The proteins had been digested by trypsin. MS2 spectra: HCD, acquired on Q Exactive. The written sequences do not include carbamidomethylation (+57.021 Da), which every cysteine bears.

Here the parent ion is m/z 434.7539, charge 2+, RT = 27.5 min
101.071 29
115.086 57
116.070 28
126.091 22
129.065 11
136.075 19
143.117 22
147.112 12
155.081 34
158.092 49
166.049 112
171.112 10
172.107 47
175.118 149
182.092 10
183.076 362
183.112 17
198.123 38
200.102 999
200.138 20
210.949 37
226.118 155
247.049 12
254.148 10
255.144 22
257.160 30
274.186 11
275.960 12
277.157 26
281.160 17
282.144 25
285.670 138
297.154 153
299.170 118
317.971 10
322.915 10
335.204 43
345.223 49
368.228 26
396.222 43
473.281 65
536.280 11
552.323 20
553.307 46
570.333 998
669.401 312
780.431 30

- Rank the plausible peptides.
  {"AQVPQAVR": "confident"}

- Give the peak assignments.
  {"101.071": "imm(Q)", "143.117": "int(AV-CO)", "158.092": "y1-NH3", "171.112": "int(AV)", "172.107": "a2", "175.118": "y1", "182.092": "b2-H2O", "183.076": "b2-NH3", "198.123": "int(PQ-CO)", "200.102": "b2", "226.118": "int(PQ)", "257.160": "y2-NH3", "274.186": "y2", "277.157": "y5-NH3^2", "281.160": "b3-H2O", "282.144": "b3-NH3", "285.670": "y5^2", "297.154": "int(PQA)", "299.170": "b3", "335.204": "y6^2", "345.223": "y3", "368.228": "a4", "396.222": "b4", "473.281": "y4", "553.307": "y5-NH3", "570.333": "y5", "669.401": "y6", "780.431": "y7-NH3"}

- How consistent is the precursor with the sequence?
  Taking 434.7536 as the calculated m/z, the error equals +0.7 ppm.

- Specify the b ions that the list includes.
  b2, b3 and b4.

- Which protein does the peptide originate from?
  Aldedh domain-containing protein (Bma-alh-11, A0A4E9F583), residues 85 to 92.

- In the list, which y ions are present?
  y1, y2, y3, y4, y5 and y6.